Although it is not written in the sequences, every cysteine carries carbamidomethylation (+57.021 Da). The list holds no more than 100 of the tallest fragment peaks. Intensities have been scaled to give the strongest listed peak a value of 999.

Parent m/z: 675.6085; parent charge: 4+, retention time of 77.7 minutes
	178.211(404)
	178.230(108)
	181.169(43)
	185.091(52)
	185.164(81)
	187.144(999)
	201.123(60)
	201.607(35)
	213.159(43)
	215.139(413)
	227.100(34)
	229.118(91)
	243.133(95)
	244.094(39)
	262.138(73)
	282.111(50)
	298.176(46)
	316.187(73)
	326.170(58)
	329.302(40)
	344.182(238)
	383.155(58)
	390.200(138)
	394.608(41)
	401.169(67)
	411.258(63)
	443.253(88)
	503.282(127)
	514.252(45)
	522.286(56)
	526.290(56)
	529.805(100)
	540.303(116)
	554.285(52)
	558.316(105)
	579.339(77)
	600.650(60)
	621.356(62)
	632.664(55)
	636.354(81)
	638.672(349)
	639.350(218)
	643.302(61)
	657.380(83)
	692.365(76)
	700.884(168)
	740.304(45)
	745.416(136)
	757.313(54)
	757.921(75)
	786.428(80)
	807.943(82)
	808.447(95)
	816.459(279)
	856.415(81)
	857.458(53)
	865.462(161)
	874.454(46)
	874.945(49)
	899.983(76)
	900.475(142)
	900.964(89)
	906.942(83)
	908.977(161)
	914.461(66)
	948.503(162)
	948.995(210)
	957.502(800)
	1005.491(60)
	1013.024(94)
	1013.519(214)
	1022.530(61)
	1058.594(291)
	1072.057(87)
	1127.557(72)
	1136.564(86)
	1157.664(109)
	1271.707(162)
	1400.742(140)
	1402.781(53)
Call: TITLEVEPSDTIENVK(+114.04)AK(+114.04)IQDK (0.70)
Fragment assignments:
internal PS	185.09
a2	187.14
internal EV-CO	201.12
b2	215.14
internal EV	229.12
internal LE	243.13
internal EN	244.09
y2	262.14
b3-H2O	298.18
b3	316.19
internal VEP	326.17
internal TLE	344.18
y3	390.20
internal PSDT	401.17
b4-H2O	411.26
internal TLEV	443.25
y4	503.28
internal PSDTI	514.25
y7^2	529.81
b5-H2O	540.30
b5	558.32
y8^2	579.34
y9^2	636.35
y15^3	638.67
b6	657.38
y10-NH3^2	692.37
y10^2	700.88
y5	745.42
b7	786.43
y12^2	807.94
y12^2 iso1	808.45
y6	816.46
y13^2	865.46
y14-H2O^2	899.98
y14-NH3^2	900.48
y14^2	908.98
y15-H2O^2	948.50
y15-NH3^2	949.00
y15^2	957.50
y16-H2O^2	1013.02
y16-NH3^2	1013.52
y7	1058.59
y18-NH3^2	1127.56
y8	1157.66
y9	1271.71
y10	1400.74

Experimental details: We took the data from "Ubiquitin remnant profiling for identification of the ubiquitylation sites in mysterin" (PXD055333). Species sampled: Homo sapiens. The proteins had been digested by trypsin. Setup: Orbitrap Fusion Lumos, HCD.